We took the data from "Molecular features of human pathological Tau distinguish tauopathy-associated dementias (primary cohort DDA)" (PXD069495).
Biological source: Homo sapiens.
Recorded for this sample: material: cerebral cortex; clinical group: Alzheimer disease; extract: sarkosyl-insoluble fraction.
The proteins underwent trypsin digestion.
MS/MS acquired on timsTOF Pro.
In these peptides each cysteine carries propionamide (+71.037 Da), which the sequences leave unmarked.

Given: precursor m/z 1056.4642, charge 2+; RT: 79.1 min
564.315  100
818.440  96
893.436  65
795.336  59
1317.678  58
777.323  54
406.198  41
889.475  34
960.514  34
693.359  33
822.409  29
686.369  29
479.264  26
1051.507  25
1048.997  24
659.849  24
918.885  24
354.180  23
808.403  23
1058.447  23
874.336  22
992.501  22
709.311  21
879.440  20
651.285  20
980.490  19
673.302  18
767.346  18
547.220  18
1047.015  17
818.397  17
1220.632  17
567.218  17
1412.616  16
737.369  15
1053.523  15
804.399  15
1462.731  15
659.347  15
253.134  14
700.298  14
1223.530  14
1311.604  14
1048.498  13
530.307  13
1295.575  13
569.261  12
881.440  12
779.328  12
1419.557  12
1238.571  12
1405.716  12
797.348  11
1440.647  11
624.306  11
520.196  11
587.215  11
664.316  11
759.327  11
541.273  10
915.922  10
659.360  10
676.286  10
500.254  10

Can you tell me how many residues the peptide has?
Number of residues: 17.

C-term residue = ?
Histidine, i.e. H.

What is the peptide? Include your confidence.
YIEYMCDMVAEEPITPH (confidence 99%)

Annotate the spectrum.
y2 = 253.134; y3 = 354.180; b3 = 406.198; y5 = 564.315; b4 = 569.261; y6 = 693.359; b5 = 700.298; y7-18 = 804.399; y7 = 822.409; b6 = 874.336; y8 = 893.436; y9 = 992.501; y11 = 1238.571; y12 = 1412.616; b11 = 1419.557

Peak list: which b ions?
b3, b4, b5, b6 and b11.